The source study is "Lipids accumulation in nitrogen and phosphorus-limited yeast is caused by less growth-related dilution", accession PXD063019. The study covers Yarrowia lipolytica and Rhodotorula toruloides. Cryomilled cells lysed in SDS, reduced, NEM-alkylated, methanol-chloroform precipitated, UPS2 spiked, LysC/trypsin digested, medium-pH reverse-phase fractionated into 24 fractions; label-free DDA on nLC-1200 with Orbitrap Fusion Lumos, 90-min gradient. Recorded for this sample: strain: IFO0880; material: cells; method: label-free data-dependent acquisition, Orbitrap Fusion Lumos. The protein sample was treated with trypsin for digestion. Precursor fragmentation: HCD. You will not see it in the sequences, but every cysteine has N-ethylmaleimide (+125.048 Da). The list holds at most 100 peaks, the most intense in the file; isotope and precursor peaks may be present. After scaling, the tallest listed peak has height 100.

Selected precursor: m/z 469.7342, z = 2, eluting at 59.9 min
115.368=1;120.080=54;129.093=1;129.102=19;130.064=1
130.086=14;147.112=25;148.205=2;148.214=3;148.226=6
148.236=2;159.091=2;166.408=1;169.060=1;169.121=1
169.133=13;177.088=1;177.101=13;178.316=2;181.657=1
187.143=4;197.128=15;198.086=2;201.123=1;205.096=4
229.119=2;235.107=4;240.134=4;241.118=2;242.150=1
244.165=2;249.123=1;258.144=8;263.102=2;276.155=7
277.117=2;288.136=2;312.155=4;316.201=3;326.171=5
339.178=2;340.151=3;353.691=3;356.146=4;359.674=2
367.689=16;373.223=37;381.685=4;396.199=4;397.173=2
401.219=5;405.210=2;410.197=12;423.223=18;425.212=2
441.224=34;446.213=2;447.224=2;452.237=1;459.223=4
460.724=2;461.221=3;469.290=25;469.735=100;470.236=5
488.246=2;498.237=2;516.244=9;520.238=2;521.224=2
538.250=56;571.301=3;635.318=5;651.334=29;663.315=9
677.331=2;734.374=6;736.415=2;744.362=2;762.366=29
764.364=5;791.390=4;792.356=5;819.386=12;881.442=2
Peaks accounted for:
* 120.080 = imm(F)
* 129.102 = y1-H2O
* 130.086 = y1-NH3
* 147.112 = y1
* 169.133 = int. T[Dehydrated]I-CO
* 177.101 = a2
* 197.128 = int. T[Dehydrated]I
* 201.123 = int. ID-CO
* 205.096 = b2
* 229.119 = int. ID
* 235.107 = int. DF-CO
* 249.123 = int. FE-CO
* 258.144 = y2-H2O
* 263.102 = int. DF
* 276.155 = y2
* 277.117 = int. FE
* 288.136 = b3
* 312.155 = int. T[Dehydrated]ID
* 326.171 = y5++
* 367.689 = y6++
* 373.223 = a4
* 401.219 = b4
* 405.210 = y3-H2O
* 423.223 = y3
* 441.224 = y7++
* 459.223 = int. FT[Dehydrated]ID
* 460.724 = precursor-H2O++
* 461.221 = precursor-NH3++
* 469.735 = precursor++
* 470.236 = precursor++ isotope
* 498.237 = b5-H2O
* 516.244 = b5
* 520.238 = y4-H2O
* 521.224 = y4-NH3
* 538.250 = y4
* 635.318 = a6
* 651.334 = y5
* 663.315 = b6
* 734.374 = y6
* 764.364 = a7
* 792.356 = b7
* 881.442 = y7
ID: GFT[Dehydrated]IDFEK
Estimated probability: 0.90
Alternatives: n/a
Molecular formula: C45H63N9O13; Calculated mass: 937.4545 Da; Explained intensity: 77%; Cleavages seen: 7 of 7; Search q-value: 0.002